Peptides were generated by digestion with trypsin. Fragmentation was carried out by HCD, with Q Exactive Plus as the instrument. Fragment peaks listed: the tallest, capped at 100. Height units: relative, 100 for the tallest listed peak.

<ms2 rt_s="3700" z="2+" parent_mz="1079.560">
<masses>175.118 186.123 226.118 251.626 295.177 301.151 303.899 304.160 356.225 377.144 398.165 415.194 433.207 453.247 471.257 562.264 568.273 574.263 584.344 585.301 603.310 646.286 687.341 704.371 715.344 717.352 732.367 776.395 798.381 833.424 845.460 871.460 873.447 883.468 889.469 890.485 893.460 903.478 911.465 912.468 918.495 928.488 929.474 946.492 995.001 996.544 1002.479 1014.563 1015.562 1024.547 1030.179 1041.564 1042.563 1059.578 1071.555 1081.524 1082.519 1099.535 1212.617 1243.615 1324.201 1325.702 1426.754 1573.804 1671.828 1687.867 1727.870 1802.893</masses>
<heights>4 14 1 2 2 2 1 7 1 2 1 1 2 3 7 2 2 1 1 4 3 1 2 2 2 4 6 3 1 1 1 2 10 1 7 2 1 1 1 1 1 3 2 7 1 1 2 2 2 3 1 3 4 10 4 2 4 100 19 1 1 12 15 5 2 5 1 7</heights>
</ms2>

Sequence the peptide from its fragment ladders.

Precursor at m/z 1079.560 and 2+, hence neutral mass 2157.105 Da.

For the y series, read from the C-terminus and start from water plus a proton (19.018):
y1 175.118: +156.100 = R
y2 304.160: +129.042 = E
y3 433.207: +129.047 = E
y5 603.310: +170.103 = tentatively A + V, or G + L/I, order unknown
y6 717.352: +114.042 = N
y? 873.447: +156.095 = tentatively R, or G + V, order unknown
y? 1002.479: +129.032 = E
y? 1099.535: +97.056 = P
y? 1212.617: +113.082 = L/I
y? 1325.702: +113.085 = L/I
y? 1426.754: +101.052 = T
y? 1573.804: +147.050 = F
y? 1802.893: +229.089 = tentatively D + N, or Q + T, order unknown
From the last y ion up to MH+: 355.22 = a stretch of undetermined residues

b-ion series, N-terminus onward, starting at 1.007 (a proton):
b? 356.225: +355.218 = a stretch of undetermined residues
b? 471.257: +115.032 = D
b? 585.301: +114.044 = N
b? 732.367: +147.066 = F
b? 833.424: +101.057 = T
b? 946.492: +113.068 = L/I
b? 1059.578: +113.086 = L/I

Sequence with mass gaps: [355.218 Da]DNFTLLPE[156.095 Da]N[170.103 Da]EER. Leu and Ile weigh the same, so both are written L.

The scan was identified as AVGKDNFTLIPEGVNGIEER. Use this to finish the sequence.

AVGK weighs 355.222, for the gap of 355.218.
GV weighs 156.090, for the gap of 156.095.
GI weighs 170.106, for the gap of 170.103.
Total: 2157.107 Da calculated, 2157.105 Da from the precursor.

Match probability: 0.99
Matched peaks:
175.118: y1
186.123: int. GK
301.151: int. GKD
304.160: y2
356.225: b4
377.144: int. DNF
415.194: y3-H2O
433.207: y3
453.247: b5-H2O
471.257: b5
568.273: b6-NH3
585.301: b6
603.310: y5
704.371: a7
715.344: b7-NH3
717.352: y6
732.367: b7
833.424: b8
873.447: y8
928.488: b9-H2O
929.474: b9-NH3
946.492: b9
1002.479: y9
1041.564: b10-H2O
1042.563: b10-NH3
1059.578: b10
1081.524: y10-H2O
1082.519: y10-NH3
1099.535: y10
1212.617: y11
1325.702: y12
1426.754: y13
1573.804: y14
1687.867: y15
1802.893: y16